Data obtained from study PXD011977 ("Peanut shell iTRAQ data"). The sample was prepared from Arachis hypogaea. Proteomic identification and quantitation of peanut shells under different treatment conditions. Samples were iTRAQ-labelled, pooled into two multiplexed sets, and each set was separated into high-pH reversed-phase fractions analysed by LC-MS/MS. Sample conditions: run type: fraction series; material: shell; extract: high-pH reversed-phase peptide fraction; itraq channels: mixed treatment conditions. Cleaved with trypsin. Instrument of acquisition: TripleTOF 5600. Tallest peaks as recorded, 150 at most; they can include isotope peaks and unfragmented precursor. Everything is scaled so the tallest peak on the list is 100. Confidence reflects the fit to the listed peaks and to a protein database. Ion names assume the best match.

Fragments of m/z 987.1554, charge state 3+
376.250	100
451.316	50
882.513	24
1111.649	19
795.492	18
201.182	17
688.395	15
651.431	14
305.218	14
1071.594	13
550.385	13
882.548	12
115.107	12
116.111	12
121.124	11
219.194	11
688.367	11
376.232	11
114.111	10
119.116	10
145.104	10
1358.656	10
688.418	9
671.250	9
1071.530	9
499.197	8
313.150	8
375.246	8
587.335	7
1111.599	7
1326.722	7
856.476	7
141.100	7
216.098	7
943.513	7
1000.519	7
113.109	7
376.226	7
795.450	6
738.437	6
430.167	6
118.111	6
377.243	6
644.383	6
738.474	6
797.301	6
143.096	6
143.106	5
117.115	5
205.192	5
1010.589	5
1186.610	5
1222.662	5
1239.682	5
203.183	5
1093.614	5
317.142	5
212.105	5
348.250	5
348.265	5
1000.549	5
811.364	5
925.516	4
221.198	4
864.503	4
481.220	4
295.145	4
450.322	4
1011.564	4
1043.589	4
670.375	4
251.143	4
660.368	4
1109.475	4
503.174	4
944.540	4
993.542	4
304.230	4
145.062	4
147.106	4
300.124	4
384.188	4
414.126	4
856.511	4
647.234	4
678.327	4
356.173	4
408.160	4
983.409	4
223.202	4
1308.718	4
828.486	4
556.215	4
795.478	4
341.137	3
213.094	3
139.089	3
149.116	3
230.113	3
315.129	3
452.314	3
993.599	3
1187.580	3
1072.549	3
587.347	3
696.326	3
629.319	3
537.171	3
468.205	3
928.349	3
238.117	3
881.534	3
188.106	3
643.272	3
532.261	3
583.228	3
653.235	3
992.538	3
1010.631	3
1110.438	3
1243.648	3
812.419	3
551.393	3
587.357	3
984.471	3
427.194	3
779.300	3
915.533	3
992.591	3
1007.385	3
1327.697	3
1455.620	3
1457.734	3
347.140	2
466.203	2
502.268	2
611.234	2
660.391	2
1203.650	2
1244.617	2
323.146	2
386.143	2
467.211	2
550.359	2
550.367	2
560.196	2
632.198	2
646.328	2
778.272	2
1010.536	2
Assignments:
| m/z | ion |
|---|---|
| 451.316 | y1 +K(itraq8) |
| 550.385 | y2 +V |
| 651.431 | y3 +T |
| 738.474 | y4 +S |
| 795.492 | y5 +G |
| 882.513 | y6 +S |
| 1010.589 | y7 +Q |
| 1111.649 | y8 +T |
| 1239.682 | y9 +Q |
| 1326.722 | y10 +S |
| 1457.734 | y11 +M |
| 376.250 | b1 +(itraq8)-A |
| 587.347 | b3 +PN |
| 688.395 | b4 +T |
| 856.476 | b6 +PA |
| 943.513 | b7 +S |
| 1000.549 | b8 +G |
| 1071.594 | b9 +A |
| 1186.610 | b10 +N(deam) |
| 1243.648 | b11 +G |
| 1358.656 | b12 +D |
| 864.503 | y6-H2O |
| 993.542 | y7-NH3 |
| 1093.614 | y8-H2O |
| 1222.662 | y9-NH3 |
| 1308.718 | y10-H2O |
| 670.375 | b4-H2O |
| 925.516 | b7-H2O |
| 348.250 | a1 |
| 828.486 | a6 |
| 145.062 | int SG |
| 212.105 | int PN |
| 216.098 | int NT |
| 230.113 | int QT |
| 313.150 | int PNT |
| 347.140 | int MSQ |
| 384.188 | int NTPA |
| 113.109 | reporter |
| 114.111 | reporter |
| 115.107 | reporter |
| 116.111 | reporter |
| 117.115 | reporter |
| 118.111 | reporter |
| 119.116 | reporter |
| 551.393 | y2 13C |
Ranking:
* (itraq8)-APNTPASGAN(deam)GDGSMSQTQSGSTVK(itraq8), 95%
Molecular formula: C106[13C]14H199N35[15N]2O47S
Precursor mass error: -0.2 ppm
Intensity explained: 49%
Backbone bonds with an ion: 21 of 24
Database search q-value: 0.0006
Source protein: Protease 1 (P15636)
Residues: 287-311
Neutral mass: 2958.444 Da